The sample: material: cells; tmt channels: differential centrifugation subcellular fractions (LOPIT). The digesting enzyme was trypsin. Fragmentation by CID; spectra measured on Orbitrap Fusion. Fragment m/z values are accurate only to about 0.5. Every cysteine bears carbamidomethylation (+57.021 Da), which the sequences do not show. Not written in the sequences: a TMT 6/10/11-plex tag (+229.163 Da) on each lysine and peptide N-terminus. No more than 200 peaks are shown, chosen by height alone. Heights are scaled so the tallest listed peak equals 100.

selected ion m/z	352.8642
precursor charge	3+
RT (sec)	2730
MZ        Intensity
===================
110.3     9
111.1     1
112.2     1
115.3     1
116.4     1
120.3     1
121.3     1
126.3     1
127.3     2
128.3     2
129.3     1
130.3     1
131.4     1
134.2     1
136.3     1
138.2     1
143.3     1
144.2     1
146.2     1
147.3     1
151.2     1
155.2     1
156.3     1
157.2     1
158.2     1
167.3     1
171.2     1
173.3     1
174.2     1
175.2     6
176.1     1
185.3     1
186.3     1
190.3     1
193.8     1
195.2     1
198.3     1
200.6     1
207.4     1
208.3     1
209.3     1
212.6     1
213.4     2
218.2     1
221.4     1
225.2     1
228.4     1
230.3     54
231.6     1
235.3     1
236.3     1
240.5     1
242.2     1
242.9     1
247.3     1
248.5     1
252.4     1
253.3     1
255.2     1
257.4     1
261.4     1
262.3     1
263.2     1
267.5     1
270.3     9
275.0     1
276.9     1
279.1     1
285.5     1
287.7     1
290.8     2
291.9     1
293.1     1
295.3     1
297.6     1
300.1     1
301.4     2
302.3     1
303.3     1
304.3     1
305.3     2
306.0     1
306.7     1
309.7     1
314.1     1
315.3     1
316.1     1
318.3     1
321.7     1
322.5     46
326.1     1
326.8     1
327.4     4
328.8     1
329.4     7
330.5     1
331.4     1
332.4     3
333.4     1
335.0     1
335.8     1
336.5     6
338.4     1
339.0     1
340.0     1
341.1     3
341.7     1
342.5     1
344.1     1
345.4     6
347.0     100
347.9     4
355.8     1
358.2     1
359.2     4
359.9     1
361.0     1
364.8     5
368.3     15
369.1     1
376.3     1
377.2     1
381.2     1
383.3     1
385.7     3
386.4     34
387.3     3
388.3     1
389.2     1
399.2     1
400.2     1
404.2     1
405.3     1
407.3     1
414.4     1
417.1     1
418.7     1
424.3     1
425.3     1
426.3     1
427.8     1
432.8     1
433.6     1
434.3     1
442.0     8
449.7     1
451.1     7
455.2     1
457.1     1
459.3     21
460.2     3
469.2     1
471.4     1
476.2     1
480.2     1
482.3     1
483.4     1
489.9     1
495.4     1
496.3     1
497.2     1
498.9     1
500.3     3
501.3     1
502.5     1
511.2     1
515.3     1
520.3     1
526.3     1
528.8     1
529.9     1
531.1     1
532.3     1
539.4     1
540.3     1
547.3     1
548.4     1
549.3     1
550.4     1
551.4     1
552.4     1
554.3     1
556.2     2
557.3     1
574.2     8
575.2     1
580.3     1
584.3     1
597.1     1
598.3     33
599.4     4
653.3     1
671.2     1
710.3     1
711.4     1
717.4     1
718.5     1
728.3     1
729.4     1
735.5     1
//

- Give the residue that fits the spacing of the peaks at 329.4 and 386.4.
  Difference 57.0, in line with glycine (G) (residue mass 57.0).

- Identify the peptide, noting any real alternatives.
  VGPDHFR
Probability correct: 99%

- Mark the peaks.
  175.2 (y1) | 322.5 (y2) | 459.3 (y3) | 230.3 (y3++) | 574.2 (y4) | 336.5 (y5++) | 364.8 (y6++) | 329.4 (b1) | 386.4 (b2) | 598.3 (b4) | 442.0 (b6++) | 368.3 (b5++ or b2-H2O) | 347.0 (precursor-H2O+++) | 110.3 (immonium H) | 387.3 (b2 M+1) | 460.2 (y3 M+1) | 575.2 (y4 M+1) | 599.4 (b4 M+1)